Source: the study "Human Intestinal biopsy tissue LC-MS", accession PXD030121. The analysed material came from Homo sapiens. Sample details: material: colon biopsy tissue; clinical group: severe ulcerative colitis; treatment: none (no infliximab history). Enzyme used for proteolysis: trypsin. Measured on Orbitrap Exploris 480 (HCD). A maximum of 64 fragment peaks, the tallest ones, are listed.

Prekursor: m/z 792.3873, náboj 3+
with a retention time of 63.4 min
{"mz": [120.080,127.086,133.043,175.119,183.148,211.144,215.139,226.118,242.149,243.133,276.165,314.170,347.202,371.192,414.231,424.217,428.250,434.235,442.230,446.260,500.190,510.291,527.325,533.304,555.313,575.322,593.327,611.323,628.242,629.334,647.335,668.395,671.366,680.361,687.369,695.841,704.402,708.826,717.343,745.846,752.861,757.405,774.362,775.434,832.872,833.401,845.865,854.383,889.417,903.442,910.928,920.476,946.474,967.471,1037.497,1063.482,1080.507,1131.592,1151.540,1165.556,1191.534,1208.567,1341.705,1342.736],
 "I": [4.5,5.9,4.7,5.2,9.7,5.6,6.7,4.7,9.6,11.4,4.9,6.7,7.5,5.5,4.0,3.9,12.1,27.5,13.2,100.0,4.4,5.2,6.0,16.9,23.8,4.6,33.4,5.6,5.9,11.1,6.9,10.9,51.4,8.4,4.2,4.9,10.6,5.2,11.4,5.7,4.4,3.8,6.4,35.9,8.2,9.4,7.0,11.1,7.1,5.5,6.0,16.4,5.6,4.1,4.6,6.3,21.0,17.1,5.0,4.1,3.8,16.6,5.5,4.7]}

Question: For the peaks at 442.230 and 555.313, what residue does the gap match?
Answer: The step is 113.083; leucine or isoleucine (L/I) has residue mass 113.084 and matches it.

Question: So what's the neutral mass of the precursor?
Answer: First m/z − 1.00728, then × 3: 2374.140 Da.

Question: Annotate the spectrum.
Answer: 175.12 = y(1), 276.17 = y(2), 347.20 = y(3), 434.24 = y(4), 533.30 = y(5), 704.40 = y(6), 920.48 = y(8), 1080.51 = y(9), 1151.54 = y(10), 1208.57 = y(11), 717.34 = y(13) 2+, 745.85 = y(14) 2+, 774.36 = y(15) 2+, 854.38 = y(16) 2+, 910.93 = y(17) 2+, 967.47 = y(18) 2+, 242.15 = b(3), 371.19 = b(4), 442.23 = b(5), 555.31 = b(6), 668.40 = b(7), 687.37 = y(6)-NH3, 903.44 = y(8)-NH3, 1063.48 = y(9)-NH3, 1191.53 = y(11)-NH3, 708.83 = y(13)-NH3 2+, 845.87 = y(16)-NH3 2+, 424.22 = b(5)-H2O, 414.23 = a(5), 314.17 = int. ALE, 133.04 = C(cam) immonium

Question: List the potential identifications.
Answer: GALEALLC(+57.02)GGPQGAC(+57.02)SEK(+43.01)VSATR
Estimated confidence: very likely